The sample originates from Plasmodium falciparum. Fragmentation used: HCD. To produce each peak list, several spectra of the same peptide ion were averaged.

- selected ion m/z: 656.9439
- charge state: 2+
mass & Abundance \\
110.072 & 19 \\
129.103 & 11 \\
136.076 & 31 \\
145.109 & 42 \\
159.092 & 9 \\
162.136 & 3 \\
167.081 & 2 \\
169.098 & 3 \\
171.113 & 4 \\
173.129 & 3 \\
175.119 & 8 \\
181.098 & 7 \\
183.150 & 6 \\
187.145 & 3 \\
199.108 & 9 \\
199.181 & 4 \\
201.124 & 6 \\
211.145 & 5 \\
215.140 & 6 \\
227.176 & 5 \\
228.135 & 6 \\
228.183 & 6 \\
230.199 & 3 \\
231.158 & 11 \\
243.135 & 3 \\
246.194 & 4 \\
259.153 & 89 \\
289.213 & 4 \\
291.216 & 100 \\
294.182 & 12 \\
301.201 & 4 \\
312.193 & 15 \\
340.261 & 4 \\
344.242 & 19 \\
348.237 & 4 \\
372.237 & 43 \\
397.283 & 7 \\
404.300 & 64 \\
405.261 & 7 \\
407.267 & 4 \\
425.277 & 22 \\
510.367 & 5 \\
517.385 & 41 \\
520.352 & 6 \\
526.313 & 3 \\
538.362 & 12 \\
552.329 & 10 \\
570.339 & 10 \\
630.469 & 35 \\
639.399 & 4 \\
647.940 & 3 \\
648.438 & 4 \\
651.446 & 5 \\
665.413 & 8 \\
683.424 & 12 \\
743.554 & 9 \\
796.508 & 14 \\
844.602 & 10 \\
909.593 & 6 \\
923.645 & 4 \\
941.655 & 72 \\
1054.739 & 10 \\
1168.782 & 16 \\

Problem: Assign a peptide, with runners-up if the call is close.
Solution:
  [+144.1021]-NLPTILLLK[+144.1021] - near certain

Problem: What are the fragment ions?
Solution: 291.216 -> y1; 259.153 -> b1; 941.655 -> y7; 404.300 -> y2; 372.237 -> b2; 145.109 -> whole tag; 517.385 -> y3; 630.469 -> y4; 425.277 -> internal LPTI; 344.242 -> a2; 312.193 -> internal LPT; 796.508 -> b6; 538.362 -> internal PTILL; 294.182 -> internal LPT-H2O; 683.424 -> b5; 231.158 -> a1; 570.339 -> b4; 844.602 -> y6; 1054.739 -> y8; 552.329 -> b4-H2O; 743.554 -> y5; 199.108 -> internal PT; 665.413 -> b5-H2O; 181.098 -> internal PT-H2O; 909.593 -> b7; 215.140 -> internal TI; 183.150 -> internal LP-CO; 227.176 -> internal IL; 211.145 -> internal LP; 651.446 -> internal PTILLL; 923.645 -> y7-H2O; 648.438 -> p-NH3 2+; 171.113 -> internal PT-CO; 199.181 -> internal IL-CO; 340.261 -> internal ILL; 647.940 -> p-H2O 2+; 187.145 -> internal TI-CO

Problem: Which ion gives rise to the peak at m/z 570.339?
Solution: The ion at m/z 570.339 is b4, corresponding to the first 4 residues (NLPT), charge 1+.

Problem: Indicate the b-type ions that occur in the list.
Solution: b1, b2, b4, b5, b6 and b7.

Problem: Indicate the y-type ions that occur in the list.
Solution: y1, y2, y3, y4, y5, y6, y7 and y8.